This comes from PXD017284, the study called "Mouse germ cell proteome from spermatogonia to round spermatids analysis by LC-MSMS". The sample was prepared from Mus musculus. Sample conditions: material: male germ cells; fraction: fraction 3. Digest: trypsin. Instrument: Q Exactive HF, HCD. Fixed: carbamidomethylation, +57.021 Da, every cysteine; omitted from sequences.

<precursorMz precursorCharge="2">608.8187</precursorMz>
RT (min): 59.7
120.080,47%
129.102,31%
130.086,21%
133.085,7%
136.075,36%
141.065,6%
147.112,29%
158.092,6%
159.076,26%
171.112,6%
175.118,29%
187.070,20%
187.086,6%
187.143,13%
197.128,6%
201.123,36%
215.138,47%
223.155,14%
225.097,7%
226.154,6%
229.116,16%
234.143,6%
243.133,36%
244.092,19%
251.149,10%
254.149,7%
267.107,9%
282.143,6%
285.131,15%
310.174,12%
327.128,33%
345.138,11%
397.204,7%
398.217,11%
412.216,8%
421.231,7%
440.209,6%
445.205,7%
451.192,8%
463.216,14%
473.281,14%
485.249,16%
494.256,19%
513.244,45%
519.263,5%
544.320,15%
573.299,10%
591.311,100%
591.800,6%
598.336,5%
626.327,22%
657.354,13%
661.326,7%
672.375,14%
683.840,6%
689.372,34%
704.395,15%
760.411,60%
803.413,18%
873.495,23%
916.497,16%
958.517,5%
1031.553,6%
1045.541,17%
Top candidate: DLFHIPPSYK
Confidence: high, 99%
Mods: none | Chemical formula: C59H85N13O15 | Monoisotopic mass: 1215.6288 Da | Precursor error: -4.9 ppm | Intensity explained: 44% | Cleavages seen: 8 of 9 | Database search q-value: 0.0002 | Residues the ladder does not order: D1-L2
Peak assignments:
mz,ion
147.112,y1+ +K
310.174,y2+ +Y
397.204,y3+ +S
494.256,y4+ +P
591.311,y5+ +P
704.395,y6+ +I
421.231,y7++ +H
229.116,b2+ +DL
513.244,b4+ +FH
626.327,b5+ +I
129.102,y1-H2O+
130.086,y1-NH3+
573.299,y5-H2O+
201.123,a2+
485.249,a4+
598.336,a5+
282.143,int. PPS
398.217,int. LFH
445.205,int. PPSY
120.080,F immonium
136.075,Y immonium